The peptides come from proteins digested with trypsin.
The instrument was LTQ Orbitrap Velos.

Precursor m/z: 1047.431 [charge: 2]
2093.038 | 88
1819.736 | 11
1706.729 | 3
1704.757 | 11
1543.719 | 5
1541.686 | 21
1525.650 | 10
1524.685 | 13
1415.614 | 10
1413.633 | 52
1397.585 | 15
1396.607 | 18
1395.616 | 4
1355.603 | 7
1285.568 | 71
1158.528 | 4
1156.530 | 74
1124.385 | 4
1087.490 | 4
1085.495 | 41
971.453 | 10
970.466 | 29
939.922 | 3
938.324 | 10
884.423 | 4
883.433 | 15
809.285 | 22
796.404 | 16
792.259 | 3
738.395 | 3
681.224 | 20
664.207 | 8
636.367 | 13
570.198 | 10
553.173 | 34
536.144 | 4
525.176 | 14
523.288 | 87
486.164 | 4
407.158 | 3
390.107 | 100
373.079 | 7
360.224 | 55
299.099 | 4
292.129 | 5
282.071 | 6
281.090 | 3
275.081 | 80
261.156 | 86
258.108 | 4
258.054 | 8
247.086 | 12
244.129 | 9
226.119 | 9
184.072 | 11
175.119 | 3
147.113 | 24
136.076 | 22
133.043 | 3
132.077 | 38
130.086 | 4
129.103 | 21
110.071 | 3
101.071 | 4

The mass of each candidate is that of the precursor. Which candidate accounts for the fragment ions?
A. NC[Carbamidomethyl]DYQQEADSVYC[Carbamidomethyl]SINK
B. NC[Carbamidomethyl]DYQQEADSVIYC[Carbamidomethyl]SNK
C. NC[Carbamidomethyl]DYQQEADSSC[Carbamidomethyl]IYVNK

Answer: C, NC[Carbamidomethyl]DYQQEADSSC[Carbamidomethyl]IYVNK. Count of matched b and y ions: 17 for A, 17 for B and 21 for C.

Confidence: high, 99%
Identified fragments:
101.071: imm. Q
129.103: y1-18
130.086: y1-17
133.043: imm. C(cam)
136.076: imm. Y
147.113: y1
244.129: y2-17
247.086: a2
258.054: b2-17
258.108: int(QE)
261.156: y2
275.081: b2
292.129: int(YQ)
360.224: y3
373.079: b3-17
390.107: b3
407.158: int(DYQ)
523.288: y4
525.176: a4
536.144: b4-17
553.173: b4
636.367: y5
664.207: b5-17
681.224: b5
792.259: b6-17
796.404: y6
809.285: b6
883.433: y7
938.324: b7
970.466: y8
1085.495: y9
1124.385: b9
1156.530: y10
1285.568: y11
1395.616: y12-18
1396.607: y12-17
1413.633: y12
1524.685: y13-17
1541.686: y13
1704.757: y14